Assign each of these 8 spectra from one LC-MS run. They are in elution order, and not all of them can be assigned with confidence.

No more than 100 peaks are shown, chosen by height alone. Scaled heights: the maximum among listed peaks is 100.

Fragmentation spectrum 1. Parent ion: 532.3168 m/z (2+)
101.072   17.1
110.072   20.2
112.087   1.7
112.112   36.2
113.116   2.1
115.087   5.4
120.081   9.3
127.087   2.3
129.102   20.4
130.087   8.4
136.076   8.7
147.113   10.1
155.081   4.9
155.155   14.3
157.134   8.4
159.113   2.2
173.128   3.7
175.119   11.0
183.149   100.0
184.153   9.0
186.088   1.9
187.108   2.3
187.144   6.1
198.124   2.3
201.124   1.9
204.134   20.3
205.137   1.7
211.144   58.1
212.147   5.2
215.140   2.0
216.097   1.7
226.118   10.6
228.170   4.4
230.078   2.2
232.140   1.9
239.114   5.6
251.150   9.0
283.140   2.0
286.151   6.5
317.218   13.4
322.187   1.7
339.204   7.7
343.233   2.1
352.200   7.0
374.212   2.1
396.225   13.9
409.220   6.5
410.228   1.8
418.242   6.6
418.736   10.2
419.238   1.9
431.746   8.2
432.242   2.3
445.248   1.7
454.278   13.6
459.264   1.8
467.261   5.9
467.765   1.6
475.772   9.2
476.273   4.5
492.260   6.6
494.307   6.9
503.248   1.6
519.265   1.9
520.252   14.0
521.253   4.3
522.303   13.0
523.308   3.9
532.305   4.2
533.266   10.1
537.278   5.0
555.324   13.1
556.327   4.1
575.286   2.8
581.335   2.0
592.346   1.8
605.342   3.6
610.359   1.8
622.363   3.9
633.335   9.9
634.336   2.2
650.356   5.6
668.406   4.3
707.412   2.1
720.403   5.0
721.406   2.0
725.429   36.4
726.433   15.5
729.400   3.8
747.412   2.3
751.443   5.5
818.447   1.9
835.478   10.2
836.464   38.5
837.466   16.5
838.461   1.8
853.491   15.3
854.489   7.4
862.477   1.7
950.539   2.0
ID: no reliable match

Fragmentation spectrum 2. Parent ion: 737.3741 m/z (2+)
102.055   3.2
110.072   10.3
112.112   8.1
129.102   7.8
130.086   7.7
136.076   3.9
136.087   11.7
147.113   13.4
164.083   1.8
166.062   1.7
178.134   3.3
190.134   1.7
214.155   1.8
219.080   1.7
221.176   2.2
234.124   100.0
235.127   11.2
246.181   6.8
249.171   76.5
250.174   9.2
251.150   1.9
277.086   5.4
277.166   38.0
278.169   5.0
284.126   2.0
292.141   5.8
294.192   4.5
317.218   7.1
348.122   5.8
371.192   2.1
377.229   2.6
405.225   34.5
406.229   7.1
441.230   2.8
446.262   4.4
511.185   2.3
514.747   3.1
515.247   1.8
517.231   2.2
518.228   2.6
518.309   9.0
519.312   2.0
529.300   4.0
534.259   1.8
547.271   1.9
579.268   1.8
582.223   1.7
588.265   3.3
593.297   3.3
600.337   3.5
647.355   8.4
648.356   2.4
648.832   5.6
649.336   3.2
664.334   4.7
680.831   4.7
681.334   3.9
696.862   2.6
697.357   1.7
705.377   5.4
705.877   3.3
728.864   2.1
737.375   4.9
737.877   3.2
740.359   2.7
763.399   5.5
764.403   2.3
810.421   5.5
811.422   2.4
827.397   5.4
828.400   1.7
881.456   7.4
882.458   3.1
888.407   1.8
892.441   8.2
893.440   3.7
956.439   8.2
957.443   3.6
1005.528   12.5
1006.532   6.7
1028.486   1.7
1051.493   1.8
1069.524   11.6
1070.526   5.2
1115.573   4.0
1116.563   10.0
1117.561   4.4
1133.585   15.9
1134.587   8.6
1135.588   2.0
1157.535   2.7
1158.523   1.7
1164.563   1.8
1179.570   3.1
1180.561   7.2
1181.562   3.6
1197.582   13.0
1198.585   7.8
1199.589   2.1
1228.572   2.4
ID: [+26.0157]-IHQIEYAM[+15.9949]EAVK
Assignment confidence: long shot
Peak annotations: 147.113: y1 | 246.181: y2 | 317.218: y3 | 446.262: y4 | 593.297: y5 | 664.334: y6 | 827.397: y7 | 956.439: y8 | 1069.524: y9 | 1197.582: y10 | 277.166: b2 | 405.225: b3 | 518.309: b4 | 647.355: b5 | 810.421: b6 | 881.456: b7 | 441.230: b7++ | 1028.486: b8 | 514.747: b8++ | 1157.535: b9 | 579.268: b9++ | 1228.572: b10 | 129.102: y1-H2O | 130.086: y1-NH3 | 529.300: y5-CH4SO | 600.337: y6-CH4SO | 763.399: y7-CH4SO | 892.441: y8-CH4SO | 1005.528: y9-CH4SO | 1133.585: y10-CH4SO | 1179.570: y10-H2O | 1180.561: y10-NH3 | 1164.563: b10-CH4SO | 112.112: a1 | 249.171: a2 | 377.229: a3 | 705.377: parent-CH4SO++ | 728.864: parent-NH3++ | 737.375: parent++ | 219.080: int AM[+15.9949] | 277.086: int M[+15.9949]E | 348.122: int AM[+15.9949]E | 371.192: int QIE | 511.185: int EYAM[+15.9949] | 534.259: int QIEY | 102.055: imm E | 110.072: imm H | 136.076: imm Y | 250.174: a2 M+1 | 278.169: b2 M+1 | 406.229: b3 M+1 | 515.247: b8++ M+1 | 519.312: b4 M+1 | 648.356: b5 M+1 | 705.877: parent-CH4SO++ M+1 | 737.877: parent++ M+1 | 764.403: y7-CH4SO M+1 | 811.422: b6 M+1 | 828.400: y7 M+1 | 882.458: b7 M+1 | 893.440: y8-CH4SO M+1 | 957.443: y8 M+1 | 1006.532: y9-CH4SO M+1 | 1070.526: y9 M+1 | 1134.587: y10-CH4SO M+1 | 1135.588: y10-CH4SO M+2 | 1181.562: y10-NH3 M+1 | 1198.585: y10 M+1 | 1199.589: y10 M+2

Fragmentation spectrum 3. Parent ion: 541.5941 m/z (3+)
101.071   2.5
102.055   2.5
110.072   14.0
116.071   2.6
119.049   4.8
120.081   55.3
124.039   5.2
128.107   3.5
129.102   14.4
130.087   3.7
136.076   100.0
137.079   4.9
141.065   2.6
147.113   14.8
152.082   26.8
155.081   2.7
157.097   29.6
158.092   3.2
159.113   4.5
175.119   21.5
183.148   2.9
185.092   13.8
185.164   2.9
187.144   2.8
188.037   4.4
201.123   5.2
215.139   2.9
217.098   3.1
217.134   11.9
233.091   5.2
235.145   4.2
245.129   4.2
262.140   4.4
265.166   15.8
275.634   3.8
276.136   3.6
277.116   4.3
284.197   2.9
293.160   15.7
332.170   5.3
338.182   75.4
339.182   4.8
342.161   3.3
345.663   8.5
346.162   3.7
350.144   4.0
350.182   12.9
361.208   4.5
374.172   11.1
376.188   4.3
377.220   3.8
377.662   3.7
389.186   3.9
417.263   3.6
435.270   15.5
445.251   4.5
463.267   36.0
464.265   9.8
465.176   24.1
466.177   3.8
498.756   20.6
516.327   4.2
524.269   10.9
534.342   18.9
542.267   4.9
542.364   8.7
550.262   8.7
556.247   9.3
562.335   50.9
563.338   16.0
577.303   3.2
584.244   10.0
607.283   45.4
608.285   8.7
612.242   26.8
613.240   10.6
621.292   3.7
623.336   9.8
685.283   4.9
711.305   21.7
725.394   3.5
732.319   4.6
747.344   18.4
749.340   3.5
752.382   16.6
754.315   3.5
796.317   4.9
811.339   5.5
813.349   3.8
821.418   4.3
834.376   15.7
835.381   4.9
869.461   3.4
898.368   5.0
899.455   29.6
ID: [+42.0106]-HIGLVYSGM[+15.9949]GPDYR
Assignment confidence: very likely
Calculated mass: 1621.7559 Da
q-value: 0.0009
Taxon: Homo sapiens
Peak annotations: 175.119: y1 | 338.182: y2 | 550.262: y4 | 275.634: y4++ | 607.283: y5 | 754.315: y6 | 377.662: y6++ | 811.339: y7 | 898.368: y8 | 293.160: b2 | 350.182: b3 | 463.267: b4 | 562.335: b5 | 725.394: b6 | 158.092: y1-NH3 | 345.663: y6-CH4SO++ | 747.344: y7-CH4SO | 834.376: y8-CH4SO | 332.170: b3-H2O | 445.251: b4-H2O | 152.082: a1 | 265.166: a2 | 435.270: a4 | 534.342: a5 | 155.081: int GP | 284.197: int IGL | 110.072: imm H | 136.076: imm Y | 137.079: imm Y M+1 | 339.182: y2 M+1 | 346.162: y6-CH4SO++ M+1 | 563.338: b5 M+1 | 608.285: y5 M+1 | 835.381: y8-CH4SO M+1

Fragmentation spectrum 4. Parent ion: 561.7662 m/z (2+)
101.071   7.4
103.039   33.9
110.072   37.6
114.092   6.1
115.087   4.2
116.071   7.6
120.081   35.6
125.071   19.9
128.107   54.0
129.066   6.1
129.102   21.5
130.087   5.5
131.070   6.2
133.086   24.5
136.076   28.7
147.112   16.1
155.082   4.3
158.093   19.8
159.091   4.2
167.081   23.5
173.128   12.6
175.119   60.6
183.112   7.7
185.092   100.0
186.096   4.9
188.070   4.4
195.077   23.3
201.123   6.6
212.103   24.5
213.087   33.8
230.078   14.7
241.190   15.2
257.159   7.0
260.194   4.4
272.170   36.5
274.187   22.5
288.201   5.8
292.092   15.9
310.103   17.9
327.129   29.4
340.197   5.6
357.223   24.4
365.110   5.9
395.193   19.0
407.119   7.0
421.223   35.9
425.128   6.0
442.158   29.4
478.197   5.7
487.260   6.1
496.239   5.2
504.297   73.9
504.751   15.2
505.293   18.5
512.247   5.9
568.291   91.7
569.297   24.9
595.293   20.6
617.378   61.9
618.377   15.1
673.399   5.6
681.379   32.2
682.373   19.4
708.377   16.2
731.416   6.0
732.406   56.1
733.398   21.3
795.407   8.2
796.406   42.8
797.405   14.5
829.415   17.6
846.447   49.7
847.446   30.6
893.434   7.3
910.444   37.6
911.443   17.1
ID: DPNN[+0.9840]LFM[+15.9949]VR
Assignment confidence: very likely
Calculated mass: 1121.5175 Da
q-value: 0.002
Taxon: Homo sapiens
Peak annotations: 175.119: y1 | 274.187: y2 | 421.223: y3 | 568.291: y4 | 681.379: y5 | 796.406: y6 | 910.444: y7 | 213.087: b2 | 327.129: b3 | 442.158: b4 | 158.093: y1-NH3 | 257.159: y2-NH3 | 357.223: y3-CH4SO | 504.297: y4-CH4SO | 617.378: y5-CH4SO | 732.406: y6-CH4SO | 846.447: y7-CH4SO | 195.077: b2-H2O | 310.103: b3-NH3 | 425.128: b4-NH3 | 185.092: a2 | 212.103: int PN | 230.078: int NN[+0.9840] | 120.081: imm F | 186.096: a2 M+1 | 569.297: y4 M+1 | 618.377: y5-CH4SO M+1 | 797.405: y6 M+1 | 847.446: y7-CH4SO M+1 | 911.443: y7 M+1

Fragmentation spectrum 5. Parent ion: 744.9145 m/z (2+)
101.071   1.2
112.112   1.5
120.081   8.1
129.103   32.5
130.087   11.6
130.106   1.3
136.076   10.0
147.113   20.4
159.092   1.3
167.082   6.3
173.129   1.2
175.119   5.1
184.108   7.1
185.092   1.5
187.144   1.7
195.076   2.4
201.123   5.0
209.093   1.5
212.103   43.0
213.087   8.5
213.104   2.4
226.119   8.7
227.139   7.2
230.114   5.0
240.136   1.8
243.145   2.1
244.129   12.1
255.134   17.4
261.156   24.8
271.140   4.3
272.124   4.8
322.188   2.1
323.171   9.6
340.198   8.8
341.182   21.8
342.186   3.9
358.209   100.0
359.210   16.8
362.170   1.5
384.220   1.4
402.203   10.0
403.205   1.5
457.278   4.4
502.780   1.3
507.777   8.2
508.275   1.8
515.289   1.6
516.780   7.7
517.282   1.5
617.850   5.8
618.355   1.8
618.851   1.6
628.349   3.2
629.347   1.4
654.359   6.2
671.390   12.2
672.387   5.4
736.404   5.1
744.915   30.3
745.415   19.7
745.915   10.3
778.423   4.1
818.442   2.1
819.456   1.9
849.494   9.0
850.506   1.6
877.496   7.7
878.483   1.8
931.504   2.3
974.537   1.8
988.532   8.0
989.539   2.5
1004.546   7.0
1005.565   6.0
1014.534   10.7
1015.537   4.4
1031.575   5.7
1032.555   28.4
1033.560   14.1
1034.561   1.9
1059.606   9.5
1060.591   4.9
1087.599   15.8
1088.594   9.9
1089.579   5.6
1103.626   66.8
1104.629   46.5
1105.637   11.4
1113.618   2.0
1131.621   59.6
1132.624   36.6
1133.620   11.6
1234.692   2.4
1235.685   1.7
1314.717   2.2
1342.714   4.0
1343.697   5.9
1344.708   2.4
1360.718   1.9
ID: [+26.0157]-LDFLRPYTVPNK
Assignment confidence: very likely
Calculated mass: 1487.8136 Da
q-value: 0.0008
Taxon: Homo sapiens
Peak annotations: 147.113: y1 | 261.156: y2 | 358.209: y3 | 457.278: y4 | 818.442: y7 | 974.537: y8 | 1234.692: y10 | 617.850: y10++ | 255.134: b2 | 402.203: b3 | 515.289: b4 | 671.390: b5 | 931.504: b7 | 1032.555: b8 | 516.780: b8++ | 1131.621: b9 | 1342.714: b11 | 129.103: y1-H2O | 130.087: y1-NH3 | 243.145: y2-H2O | 244.129: y2-NH3 | 340.198: y3-H2O | 341.182: y3-NH3 | 654.359: b5-NH3 | 1014.534: b8-H2O | 507.777: b8-H2O++ | 1113.618: b9-H2O | 112.112: a1 | 227.139: a2 | 1103.626: a9 | 1314.717: a11 | 736.404: parent-NH3++ | 744.915: parent++ | 173.129: int TV-CO | 184.108: int PN-CO | 201.123: int TV | 212.103: int PN | 362.170: int PYT | 120.081: imm F | 136.076: imm Y | 130.106: y1-H2O M+1 | 213.104: int PN M+1 | 342.186: y3-NH3 M+1 | 359.210: y3 M+1 | 403.205: b3 M+1 | 508.275: b8-H2O++ M+1 | 517.282: b8++ M+1 | 618.355: y10++ M+1 | 618.851: y10++ M+2 | 745.415: parent++ M+1 | 745.915: parent++ M+2 | 1015.537: b8-H2O M+1 | 1033.560: b8 M+1 | 1034.561: b8 M+2 | 1104.629: a9 M+1 | 1105.637: a9 M+2 | 1132.624: b9 M+1 | 1133.620: b9 M+2 | 1235.685: y10 M+1

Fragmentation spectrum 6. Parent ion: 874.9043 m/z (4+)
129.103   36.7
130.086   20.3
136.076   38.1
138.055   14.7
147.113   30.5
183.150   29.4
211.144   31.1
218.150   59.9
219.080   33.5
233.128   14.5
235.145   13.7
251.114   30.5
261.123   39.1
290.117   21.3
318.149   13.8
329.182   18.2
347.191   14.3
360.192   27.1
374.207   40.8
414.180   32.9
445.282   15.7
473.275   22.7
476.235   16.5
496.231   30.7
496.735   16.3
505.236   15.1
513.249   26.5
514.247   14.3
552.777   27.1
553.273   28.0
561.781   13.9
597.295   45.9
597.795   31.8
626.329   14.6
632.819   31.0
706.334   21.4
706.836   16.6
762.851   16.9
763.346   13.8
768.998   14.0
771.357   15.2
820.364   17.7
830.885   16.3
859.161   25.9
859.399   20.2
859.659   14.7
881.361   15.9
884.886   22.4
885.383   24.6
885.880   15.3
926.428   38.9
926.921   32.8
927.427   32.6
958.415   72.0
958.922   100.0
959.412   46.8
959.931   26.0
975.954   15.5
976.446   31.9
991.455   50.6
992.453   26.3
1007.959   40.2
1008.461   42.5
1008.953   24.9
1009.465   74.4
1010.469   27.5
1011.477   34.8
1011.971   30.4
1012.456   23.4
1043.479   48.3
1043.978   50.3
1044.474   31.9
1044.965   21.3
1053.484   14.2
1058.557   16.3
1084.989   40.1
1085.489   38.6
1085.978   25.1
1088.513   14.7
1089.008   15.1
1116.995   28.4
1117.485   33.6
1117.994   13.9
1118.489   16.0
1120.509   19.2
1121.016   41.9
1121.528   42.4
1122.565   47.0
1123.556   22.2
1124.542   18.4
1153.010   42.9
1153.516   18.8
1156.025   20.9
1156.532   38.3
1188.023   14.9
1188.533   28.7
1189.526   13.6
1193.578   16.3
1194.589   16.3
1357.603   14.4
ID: LPYVTM[+15.9949]GSGSLAAMAVFEDKFRPDM[+31.9898]EEEEAK
Assignment confidence: long shot
Runners-up: PLYVTM[+15.9949]GSGSLAAMAVFEDKFRPDM[+31.9898]EEEEAK (long shot)
Peak annotations for the leading candidate: 147.113: y1 | 218.150: y2 | 347.191: y3 | 476.235: y4 | 1116.995: y18++ | 1188.023: y20++ | 211.144: b2 | 374.207: b3 | 473.275: b4 | 1009.465: b10 | 1122.565: b11 | 1193.578: b12 | 1194.589: b22++ | 129.103: y1-H2O | 130.086: y1-NH3 | 329.182: y3-H2O | 991.455: b10-H2O | 1058.557: b11-CH4SO | 183.150: a2 | 445.282: a4 | 360.192: int PYV | 136.076: imm Y | 992.453: b10-H2O M+1 | 1010.469: b10 M+1 | 1011.477: b10 M+2 | 1188.533: y20++ M+1

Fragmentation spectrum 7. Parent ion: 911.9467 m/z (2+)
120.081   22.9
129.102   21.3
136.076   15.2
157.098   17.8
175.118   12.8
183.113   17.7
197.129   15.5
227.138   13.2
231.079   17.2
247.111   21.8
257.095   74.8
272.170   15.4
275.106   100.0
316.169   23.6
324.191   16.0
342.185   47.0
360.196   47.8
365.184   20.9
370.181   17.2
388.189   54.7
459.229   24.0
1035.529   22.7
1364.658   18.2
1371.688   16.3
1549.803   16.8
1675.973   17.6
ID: [+42.0106]-MTLADDVTLDDLIM[+15.9949]AK
Assignment confidence: toss-up
Peak annotations: 365.184: y3 | 1035.529: y9 | 1364.658: y12 | 275.106: b2 | 388.189: b3 | 459.229: b4 | 129.102: y1-H2O | 1371.688: y13-CH4SO | 257.095: b2-H2O | 370.181: b3-H2O | 247.111: a2 | 360.196: a3

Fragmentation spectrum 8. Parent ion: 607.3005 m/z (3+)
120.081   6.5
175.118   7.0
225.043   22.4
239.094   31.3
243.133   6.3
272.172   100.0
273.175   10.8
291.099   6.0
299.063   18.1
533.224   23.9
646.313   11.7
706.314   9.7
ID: [+42.0106]-TM[+15.9949]LELINQLDGFDPR
Assignment confidence: toss-up
Peak annotations: 175.118: y1 | 272.172: y2 | 706.314: y6 | 291.099: b2 | 533.224: b4 | 646.313: b5 | 243.133: int LE | 120.081: imm F | 273.175: y2 M+1

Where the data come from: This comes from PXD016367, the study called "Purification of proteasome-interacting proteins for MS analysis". Taxonomy: Homo sapiens. Formaldehyde cross-linking, lysis with bortezomib, anti-FLAG agarose pull-down, 3xFLAG peptide elution, decrosslinking in LDS buffer, short SDS-PAGE, in-gel trypsin digestion, LC-MS/MS on Q Exactive. Sample details: strain: HCT116; material: cells; genotype: PSMD6-EGFP-3xFLAG knock-in (homozygous); treatment: formaldehyde cross-linking 0.2%; extract: anti-FLAG pull-down, FLAG peptide elution. The sample was digested using trypsin. The measurements used Q Exactive as the mass spectrometer and HCD for fragmentation.